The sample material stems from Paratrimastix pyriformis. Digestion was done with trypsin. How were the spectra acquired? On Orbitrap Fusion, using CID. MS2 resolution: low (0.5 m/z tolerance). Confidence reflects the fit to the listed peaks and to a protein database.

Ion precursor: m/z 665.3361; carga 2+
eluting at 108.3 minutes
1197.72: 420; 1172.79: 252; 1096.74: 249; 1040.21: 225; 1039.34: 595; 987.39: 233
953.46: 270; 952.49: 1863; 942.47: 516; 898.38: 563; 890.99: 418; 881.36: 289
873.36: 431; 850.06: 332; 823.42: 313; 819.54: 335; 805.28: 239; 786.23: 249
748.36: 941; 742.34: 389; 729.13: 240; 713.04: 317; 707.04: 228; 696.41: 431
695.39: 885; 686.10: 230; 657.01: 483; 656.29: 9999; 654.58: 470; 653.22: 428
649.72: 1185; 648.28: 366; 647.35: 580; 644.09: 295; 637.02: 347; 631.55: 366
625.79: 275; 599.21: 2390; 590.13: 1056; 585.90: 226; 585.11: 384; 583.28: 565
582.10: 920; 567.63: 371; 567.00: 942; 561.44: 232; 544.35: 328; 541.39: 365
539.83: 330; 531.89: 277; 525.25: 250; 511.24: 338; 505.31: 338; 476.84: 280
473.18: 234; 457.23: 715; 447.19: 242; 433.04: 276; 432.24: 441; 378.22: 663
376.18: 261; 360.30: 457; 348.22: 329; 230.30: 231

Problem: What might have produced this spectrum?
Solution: [TMT6plex]-AGVSGFGFSGTN
Estimated confidence: 99%
Competing matches: n/a

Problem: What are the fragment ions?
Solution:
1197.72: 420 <b11>; 1172.79: 252 <n/a>; 1096.74: 249 <n/a>; 1040.21: 225 <n/a>; 1039.34: 595 <n/a>; 987.39: 233 <n/a>
953.46: 270 <b8 isotope>; 952.49: 1863 <b8>; 942.47: 516 <n/a>; 898.38: 563 <n/a>; 890.99: 418 <n/a>; 881.36: 289 <n/a>
873.36: 431 <y9>; 850.06: 332 <n/a>; 823.42: 313 <n/a>; 819.54: 335 <n/a>; 805.28: 239 <b7>; 786.23: 249 <y8>
748.36: 941 <b6>; 742.34: 389 <n/a>; 729.13: 240 <n/a>; 713.04: 317 <n/a>; 707.04: 228 <n/a>; 696.41: 431 <n/a>
695.39: 885 <n/a>; 686.10: 230 <n/a>; 657.01: 483 <n/a>; 656.29: 9999 <precursor-H2O++>; 654.58: 470 <n/a>; 653.22: 428 <n/a>
649.72: 1185 <n/a>; 648.28: 366 <n/a>; 647.35: 580 <n/a>; 644.09: 295 <n/a>; 637.02: 347 <n/a>; 631.55: 366 <n/a>
625.79: 275 <n/a>; 599.21: 2390 <n/a>; 590.13: 1056 <n/a>; 585.90: 226 <n/a>; 585.11: 384 <n/a>; 583.28: 565 <n/a>
582.10: 920 <y6>; 567.63: 371 <n/a>; 567.00: 942 <n/a>; 561.44: 232 <n/a>; 544.35: 328 <b4>; 541.39: 365 <n/a>
539.83: 330 <n/a>; 531.89: 277 <n/a>; 525.25: 250 <y5>; 511.24: 338 <n/a>; 505.31: 338 <n/a>; 476.84: 280 <n/a>
473.18: 234 <n/a>; 457.23: 715 <b3>; 447.19: 242 <n/a>; 433.04: 276 <n/a>; 432.24: 441 <n/a>; 378.22: 663 <y4>
376.18: 261 <n/a>; 360.30: 457 <n/a>; 348.22: 329 <n/a>; 230.30: 231 <n/a>

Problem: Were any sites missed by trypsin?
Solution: None present.

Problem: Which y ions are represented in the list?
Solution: y4, y5, y6, y8 and y9.

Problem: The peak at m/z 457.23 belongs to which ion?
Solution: m/z: 457.23 | Ion: b3 | Description: the first 3 residues (AGV), charge 1+